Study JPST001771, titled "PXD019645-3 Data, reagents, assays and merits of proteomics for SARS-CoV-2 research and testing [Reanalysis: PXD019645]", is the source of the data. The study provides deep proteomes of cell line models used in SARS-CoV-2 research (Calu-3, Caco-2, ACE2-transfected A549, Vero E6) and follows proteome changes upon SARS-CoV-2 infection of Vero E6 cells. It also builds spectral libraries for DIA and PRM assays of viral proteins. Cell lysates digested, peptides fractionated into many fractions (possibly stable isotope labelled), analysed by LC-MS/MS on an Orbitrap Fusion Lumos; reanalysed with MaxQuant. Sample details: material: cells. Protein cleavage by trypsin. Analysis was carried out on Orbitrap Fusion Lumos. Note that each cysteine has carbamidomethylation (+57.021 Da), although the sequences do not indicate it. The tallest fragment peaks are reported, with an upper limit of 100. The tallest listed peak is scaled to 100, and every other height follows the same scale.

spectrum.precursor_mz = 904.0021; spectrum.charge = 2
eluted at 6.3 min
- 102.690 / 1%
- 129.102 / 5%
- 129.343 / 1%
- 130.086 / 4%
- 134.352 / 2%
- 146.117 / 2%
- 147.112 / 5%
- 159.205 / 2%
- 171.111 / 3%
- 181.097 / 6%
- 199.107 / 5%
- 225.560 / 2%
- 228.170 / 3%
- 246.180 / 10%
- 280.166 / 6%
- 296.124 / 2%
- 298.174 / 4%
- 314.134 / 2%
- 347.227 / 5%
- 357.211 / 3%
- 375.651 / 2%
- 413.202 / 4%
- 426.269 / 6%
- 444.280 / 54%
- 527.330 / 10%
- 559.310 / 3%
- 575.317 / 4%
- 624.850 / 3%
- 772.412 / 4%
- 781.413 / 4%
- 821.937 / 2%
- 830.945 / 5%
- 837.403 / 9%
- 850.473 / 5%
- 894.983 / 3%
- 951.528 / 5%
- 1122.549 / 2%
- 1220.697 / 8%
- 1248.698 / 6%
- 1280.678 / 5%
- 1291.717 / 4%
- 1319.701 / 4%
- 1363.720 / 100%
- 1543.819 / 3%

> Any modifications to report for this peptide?
None to report.

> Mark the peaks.
y1 +K (147.11) | y2 +V (246.18) | y3 +T (347.23) | y4 +P (444.28) | y5 +D (559.31) | y12 (1280.68) | b4 (527.33) | b7 +PPE (850.47) | b8 +T (951.53) | b10²⁺ +PT (575.32) | b11 +V (1248.70) | b11²⁺ (624.85) | b12 +D (1363.72) | b14²⁺ +PT (781.41) | b15²⁺ +V (830.95) | y1-H2O (129.10) | y1-NH3 (130.09) | y2-H2O (228.17) | y4-H2O (426.27) | b14-H2O (1543.82) | b14-H2O²⁺ (772.41) | b15-H2O²⁺ (821.94) | a11 (1220.70) | precursor-H2O²⁺ (894.98) | int. TP-CO (171.11) | int. TP-H2O (181.10) | int. TP (199.11) | int. PTV-H2O (280.17) | int. DPT-H2O (296.12) | int. PTV (298.17) | int. DPT (314.13) | int. PTVD (413.20)

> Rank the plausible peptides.
KLERPPETPTVDPTVK
Conf.: very strong, 99%

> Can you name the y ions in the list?
y1, y2, y3, y4, y5 and y12.

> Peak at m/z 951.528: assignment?
The signal at m/z 951.528 corresponds to b8, namely the first 8 residues (KLERPPET), charge 1+.